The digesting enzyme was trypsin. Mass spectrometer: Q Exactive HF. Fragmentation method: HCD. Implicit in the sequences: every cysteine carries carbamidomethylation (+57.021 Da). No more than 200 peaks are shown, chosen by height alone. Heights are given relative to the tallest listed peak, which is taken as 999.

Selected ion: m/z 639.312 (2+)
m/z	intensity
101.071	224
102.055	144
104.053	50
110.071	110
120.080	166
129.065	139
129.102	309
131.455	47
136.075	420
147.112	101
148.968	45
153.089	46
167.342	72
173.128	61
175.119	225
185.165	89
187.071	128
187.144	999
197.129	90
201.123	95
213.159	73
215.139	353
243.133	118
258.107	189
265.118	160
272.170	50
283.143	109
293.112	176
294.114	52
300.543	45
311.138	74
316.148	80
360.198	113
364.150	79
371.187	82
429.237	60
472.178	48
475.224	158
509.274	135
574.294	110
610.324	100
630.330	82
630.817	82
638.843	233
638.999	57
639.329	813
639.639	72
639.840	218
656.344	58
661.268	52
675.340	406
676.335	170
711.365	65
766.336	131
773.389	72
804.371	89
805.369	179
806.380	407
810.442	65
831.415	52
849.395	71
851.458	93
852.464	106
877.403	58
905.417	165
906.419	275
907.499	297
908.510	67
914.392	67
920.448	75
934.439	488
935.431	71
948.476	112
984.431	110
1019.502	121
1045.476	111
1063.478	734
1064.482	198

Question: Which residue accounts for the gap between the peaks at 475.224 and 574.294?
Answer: Subtraction gives 99.070, which matches the residue mass of valine (V) (99.068).

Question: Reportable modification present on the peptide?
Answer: The answer is no.

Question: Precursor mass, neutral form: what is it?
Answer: The calculation (m/z − 1.00728) × 2 returns 1276.609 Da.

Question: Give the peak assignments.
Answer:
- 175.119: y1 +R
- 360.198: y3 +NA
- 475.224: y4 +D
- 574.294: y5 +V
- 675.340: y6 +T
- 806.380: y7 +M
- 934.439: y9 +GA
- 1063.478: y10 +E
- 215.139: b2 +TI
- 1045.476: y10-H2O
- 197.129: b2-H2O
- 187.144: a2
- 101.071: internal GA-CO
- 129.065: internal GA
- 173.128: internal TV-CO
- 187.071: internal EG
- 201.123: internal TV
- 243.133: internal IE
- 258.107: internal EGA
- 316.148: internal TVD
- 102.055: imm(E)
- 104.053: imm(M)
- 1064.482: y10 13C

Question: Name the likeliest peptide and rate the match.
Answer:
- TIEGAMTVDNAR: firm

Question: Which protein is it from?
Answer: 6,7-dimethyl-8-ribityllumazine synthase (ribE, A0A9E4P3L6, Candidatus Thiodiazotropha), residues 5 to 16.

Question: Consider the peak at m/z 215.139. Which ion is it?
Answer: The m/z 215.139 peak is b2, meaning the first 2 residues (TI), charge 1+.